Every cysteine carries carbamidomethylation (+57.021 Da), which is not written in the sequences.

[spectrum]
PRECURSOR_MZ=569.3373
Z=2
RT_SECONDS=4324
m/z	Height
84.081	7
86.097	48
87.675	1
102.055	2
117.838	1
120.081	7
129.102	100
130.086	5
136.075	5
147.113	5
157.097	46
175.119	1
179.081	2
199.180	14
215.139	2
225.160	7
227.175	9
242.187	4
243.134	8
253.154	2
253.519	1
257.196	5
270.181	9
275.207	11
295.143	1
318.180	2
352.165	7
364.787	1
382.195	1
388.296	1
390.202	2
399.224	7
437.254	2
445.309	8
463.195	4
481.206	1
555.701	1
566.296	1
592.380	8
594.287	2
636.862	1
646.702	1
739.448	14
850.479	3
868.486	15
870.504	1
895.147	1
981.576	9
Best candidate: (+43.01)-ILEFFGLKK, 99%
Modified residues: carbamylation on the N-terminus
Formula: C56H88N12O13
Precursor error: +0.6 ppm
Matched intensity: 85%
Bonds covered: 8 of 8
Source protein: Protein disulfide-isomerase (P4HB, P07237)
Protein positions: 301-309
Peak labels: 129.102: a1; 86.097: L/I immonium; 157.097: b1; 868.486: y7; 739.448: y6; 275.207: y2; 270.181: b2; 981.576: y8; 592.380: y5; 243.134: LE internal; 445.309: y4; 352.165: FFG internal; 120.081: F immonium; 399.224: b3; 84.081: K-NH3 immonium; 147.113: y1; 130.086: y1-NH3; 257.196: y2-H2O; 242.187: a2; 850.479: y7-H2O; 215.139: LE-CO internal; 102.055: E immonium; 390.202: LEF internal; 318.180: FGL internal; 295.143: FF internal; 481.206: EFFG internal; 388.296: y3

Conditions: The analysed material came from Homo sapiens. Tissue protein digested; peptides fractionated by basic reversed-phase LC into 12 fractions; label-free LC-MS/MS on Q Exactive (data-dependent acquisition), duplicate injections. The sample: material: lung tissue; clinical group: adjacent non-tumor lung; method: label-free LC-MS/MS, Q Exactive, basic reversed-phase fractionation; fraction: bRPLC fraction 06. The peptides result from digestion with trypsin. Fragmentation by HCD.